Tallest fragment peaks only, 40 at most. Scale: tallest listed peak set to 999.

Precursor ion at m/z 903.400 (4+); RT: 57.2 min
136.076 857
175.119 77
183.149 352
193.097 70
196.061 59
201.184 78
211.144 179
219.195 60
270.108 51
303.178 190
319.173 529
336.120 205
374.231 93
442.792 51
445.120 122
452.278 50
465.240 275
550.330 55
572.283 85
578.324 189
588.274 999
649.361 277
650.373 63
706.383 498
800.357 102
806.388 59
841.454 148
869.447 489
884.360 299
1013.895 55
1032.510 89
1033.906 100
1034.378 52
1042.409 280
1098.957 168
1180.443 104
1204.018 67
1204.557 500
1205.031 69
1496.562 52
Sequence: [iTRAQ8plex]-C[Carbamidomethyl]LAGYYGDPIIGSGDHC[Carbamidomethyl]RPC[Carbamidomethyl]PC[Carbamidomethyl]PDGPDSGR [firm, 99%]
Chemical formula: C143[13C]7H228N45[15N]O50S4 | Share of listed intensity explained: 85% | Bond coverage: 15 of 29 | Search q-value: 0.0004 | Observed mass: 3609.571 Da
Fragment matches: 175.12 -> y(1) +R; 319.17 -> y(3) +SG; 588.27 -> y(6) +GPD; 800.36 -> y(8) +PD; 884.36 -> y(15)++; 1013.90 -> y(18)++ +SGD; 1042.41 -> y(19)++ +G; 1098.96 -> y(20)++ +I; 1204.02 -> y(22)++ +PI; 465.24 -> b(1) +[iTRAQ8plex]-C[Carbamidomethyl]; 578.32 -> b(2) +L; 649.36 -> b(3) +A; 706.38 -> b(4) +G; 869.45 -> b(5) +Y; 1032.51 -> b(6) +Y; 1204.56 -> b(8) +GD; 1033.91 -> y(19)-NH3++; 550.33 -> a(2); 841.45 -> a(5); 183.15 -> internal PI-CO; 211.14 -> internal PI; 270.11 -> internal GDP; 336.12 -> internal YGD; 136.08 -> immonium Y; 650.37 -> b(3) isotope

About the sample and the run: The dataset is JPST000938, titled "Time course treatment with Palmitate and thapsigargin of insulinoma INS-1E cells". Sample from Rattus rattus. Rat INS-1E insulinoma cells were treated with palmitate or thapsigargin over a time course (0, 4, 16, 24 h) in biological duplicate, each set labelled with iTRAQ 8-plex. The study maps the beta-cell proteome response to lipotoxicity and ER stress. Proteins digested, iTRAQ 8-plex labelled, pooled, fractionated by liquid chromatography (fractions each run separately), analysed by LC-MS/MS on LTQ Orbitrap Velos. Recorded for this sample: material: INS-1E insulinoma cells; strain: INS-1E. Proteins were subjected to digestion with trypsin. The measurements used LTQ Orbitrap Velos as the mass spectrometer and HCD for fragmentation.